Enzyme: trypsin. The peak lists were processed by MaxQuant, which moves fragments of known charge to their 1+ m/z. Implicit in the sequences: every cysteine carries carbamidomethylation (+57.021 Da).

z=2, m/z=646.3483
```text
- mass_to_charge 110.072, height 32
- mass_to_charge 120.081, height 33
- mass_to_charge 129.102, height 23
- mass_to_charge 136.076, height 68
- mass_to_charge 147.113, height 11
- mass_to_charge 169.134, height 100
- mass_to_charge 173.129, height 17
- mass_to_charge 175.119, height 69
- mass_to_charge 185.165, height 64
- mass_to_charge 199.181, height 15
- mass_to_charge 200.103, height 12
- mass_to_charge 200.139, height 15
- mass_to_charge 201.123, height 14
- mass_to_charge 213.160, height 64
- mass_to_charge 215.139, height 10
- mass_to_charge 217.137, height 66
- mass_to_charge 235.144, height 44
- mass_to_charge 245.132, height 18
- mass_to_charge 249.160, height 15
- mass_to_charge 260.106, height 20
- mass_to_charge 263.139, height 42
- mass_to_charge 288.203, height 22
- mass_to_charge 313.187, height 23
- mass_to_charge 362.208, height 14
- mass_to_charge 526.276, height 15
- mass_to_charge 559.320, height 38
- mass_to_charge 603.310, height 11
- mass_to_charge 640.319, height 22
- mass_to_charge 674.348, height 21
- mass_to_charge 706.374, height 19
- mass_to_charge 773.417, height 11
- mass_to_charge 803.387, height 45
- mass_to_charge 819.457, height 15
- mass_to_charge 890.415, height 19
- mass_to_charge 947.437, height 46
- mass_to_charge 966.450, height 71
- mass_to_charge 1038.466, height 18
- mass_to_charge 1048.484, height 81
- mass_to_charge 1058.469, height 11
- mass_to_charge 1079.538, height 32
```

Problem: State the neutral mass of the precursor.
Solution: The calculation (m/z − 1.00728) × 2 returns 1290.682 Da.

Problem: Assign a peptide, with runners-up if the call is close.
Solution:
#1 VLIYEDGVLDR (99%)

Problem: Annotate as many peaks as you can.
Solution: imm(Y) 136.076 | y1 175.119 | a2 185.165 | b2 213.160 | y5 559.320 | y6 674.348 | y7 803.387 | y8 966.450 | y9 1079.538